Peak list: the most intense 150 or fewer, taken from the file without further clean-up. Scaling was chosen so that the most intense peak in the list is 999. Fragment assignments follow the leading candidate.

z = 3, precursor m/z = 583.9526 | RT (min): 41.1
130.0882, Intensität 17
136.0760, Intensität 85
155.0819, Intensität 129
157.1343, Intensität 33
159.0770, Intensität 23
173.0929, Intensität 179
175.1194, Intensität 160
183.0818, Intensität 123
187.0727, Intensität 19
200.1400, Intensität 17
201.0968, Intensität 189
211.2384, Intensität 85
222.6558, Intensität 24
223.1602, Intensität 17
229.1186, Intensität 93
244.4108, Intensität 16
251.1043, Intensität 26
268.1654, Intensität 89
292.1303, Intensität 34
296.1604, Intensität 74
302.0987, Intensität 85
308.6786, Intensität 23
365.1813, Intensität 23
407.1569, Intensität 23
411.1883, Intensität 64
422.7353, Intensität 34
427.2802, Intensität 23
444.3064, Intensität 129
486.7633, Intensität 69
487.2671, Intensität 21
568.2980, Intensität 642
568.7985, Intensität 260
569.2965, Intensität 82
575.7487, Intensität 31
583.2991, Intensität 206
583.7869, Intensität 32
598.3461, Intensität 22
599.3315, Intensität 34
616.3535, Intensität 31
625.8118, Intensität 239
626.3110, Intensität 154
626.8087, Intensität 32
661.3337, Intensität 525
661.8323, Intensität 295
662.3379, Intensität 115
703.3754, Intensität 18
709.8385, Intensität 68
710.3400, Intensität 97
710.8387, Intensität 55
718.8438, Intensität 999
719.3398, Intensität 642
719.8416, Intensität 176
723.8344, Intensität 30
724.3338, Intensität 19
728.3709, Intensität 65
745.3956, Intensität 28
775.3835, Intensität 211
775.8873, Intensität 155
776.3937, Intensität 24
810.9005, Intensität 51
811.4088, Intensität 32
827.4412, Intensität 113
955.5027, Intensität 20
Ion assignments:
175.12  y1
444.31  y3
222.66  y3 2+
616.35  y5
308.68  y5 2+
745.40  y6
422.74  y7 2+
486.76  y8 2+
568.30  y9 2+
625.81  y10 2+
661.33  y11 2+
718.84  y12 2+
775.38  y13 2+
810.90  y14 2+
427.28  y3-NH3
598.35  y5-H2O
599.33  y5-NH3
728.37  y6-NH3
827.44  y7-NH3
955.50  y8-NH3
709.84  y12-H2O 2+
296.16  b3-H2O
411.19  b4-H2O
173.09  a2
159.08  int. DA-CO
187.07  int. DA
229.12  int. ID
292.13  int. YQ
302.10  int. DAD
407.16  int. DYQ
136.08  immonium Y
487.27  y8 2+ isotope
568.80  y9 2+ isotope
569.30  y9 2+ 2nd isotope
626.31  y10 2+ isotope
626.81  y10 2+ 2nd isotope
661.83  y11 2+ isotope
662.34  y11 2+ 2nd isotope
710.34  y12-H2O 2+ isotope
710.84  y12-H2O 2+ 2nd isotope
719.34  y12 2+ isotope
719.84  y12 2+ 2nd isotope
775.89  y13 2+ isotope
776.39  y13 2+ 2nd isotope
811.41  y14 2+ isotope
Sequence: EAIDADYQVEGDLRR
Assignment confidence: 0.99
PTMs: none
Chemical formula: C73H116N22O28
Monoisotopic mass: 1748.8329 Da
Precursor error: +1.7 ppm
Matched intensity: 85%
Bonds covered: 12 of 14
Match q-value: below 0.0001
Protein match: Small ribosomal subunit protein uS13 (rpsM, Q57CT0)
Species: Brucella abortus
Measured neutral mass: 1748.836 Da
Order not shown by the fragments: G11-D12, L13-R14

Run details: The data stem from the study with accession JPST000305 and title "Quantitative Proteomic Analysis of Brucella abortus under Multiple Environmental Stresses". Source species: Brucella abortus. Experimental condition: strain: 104-M; material: cells. Digested with trypsin. The instrument in this experiment was Q Exactive.